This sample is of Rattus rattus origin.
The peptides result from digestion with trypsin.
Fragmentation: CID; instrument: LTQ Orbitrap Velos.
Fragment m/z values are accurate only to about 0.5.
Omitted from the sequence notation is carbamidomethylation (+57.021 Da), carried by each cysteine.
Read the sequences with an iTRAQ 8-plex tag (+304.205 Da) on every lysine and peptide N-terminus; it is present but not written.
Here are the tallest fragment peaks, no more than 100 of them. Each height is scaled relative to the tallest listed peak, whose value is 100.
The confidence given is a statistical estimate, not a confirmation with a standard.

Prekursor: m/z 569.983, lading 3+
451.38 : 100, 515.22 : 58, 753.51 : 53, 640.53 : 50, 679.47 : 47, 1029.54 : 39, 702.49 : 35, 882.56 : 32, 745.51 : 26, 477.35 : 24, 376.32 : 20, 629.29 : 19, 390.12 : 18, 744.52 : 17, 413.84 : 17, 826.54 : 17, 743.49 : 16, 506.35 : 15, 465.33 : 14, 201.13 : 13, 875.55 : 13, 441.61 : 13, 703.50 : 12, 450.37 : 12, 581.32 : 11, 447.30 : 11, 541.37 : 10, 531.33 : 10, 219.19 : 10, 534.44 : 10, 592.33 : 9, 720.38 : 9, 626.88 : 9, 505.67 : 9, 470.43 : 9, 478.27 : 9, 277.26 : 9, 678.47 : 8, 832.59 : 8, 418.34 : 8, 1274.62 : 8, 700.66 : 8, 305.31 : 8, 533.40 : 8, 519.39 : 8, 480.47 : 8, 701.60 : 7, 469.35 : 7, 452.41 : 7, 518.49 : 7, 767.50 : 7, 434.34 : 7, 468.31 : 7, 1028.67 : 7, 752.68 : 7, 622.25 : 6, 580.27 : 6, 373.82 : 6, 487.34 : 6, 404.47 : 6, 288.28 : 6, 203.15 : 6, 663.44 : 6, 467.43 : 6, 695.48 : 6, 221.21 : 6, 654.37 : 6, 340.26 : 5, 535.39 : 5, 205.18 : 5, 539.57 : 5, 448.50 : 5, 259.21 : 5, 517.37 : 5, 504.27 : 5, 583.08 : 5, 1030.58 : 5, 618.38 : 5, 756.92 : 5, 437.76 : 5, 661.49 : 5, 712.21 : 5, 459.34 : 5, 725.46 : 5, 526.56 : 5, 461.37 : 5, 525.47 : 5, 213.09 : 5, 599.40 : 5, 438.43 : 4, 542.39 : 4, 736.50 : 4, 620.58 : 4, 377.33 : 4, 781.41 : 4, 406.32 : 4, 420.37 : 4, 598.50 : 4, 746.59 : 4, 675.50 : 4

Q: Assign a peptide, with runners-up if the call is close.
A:
  ATYLEM(+15.99)LDK, probability 0.99

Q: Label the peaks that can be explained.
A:
  376.32 b1
  413.84 y4++
  434.34 y1-NH3
  451.38 y1
  452.41 y1 iso1
  459.34 b2-H2O
  477.35 b2
  506.35 b6-H2O++
  515.22 b6++
  629.29 b8++
  640.53 b3
  661.49 y3-H2O
  679.47 y3
  753.51 b4
  826.54 y4
  882.56 b5
  1029.54 b6
  1030.58 b6 iso1

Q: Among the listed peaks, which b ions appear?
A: b1, b2, b3, b4, b5, b6 and b8.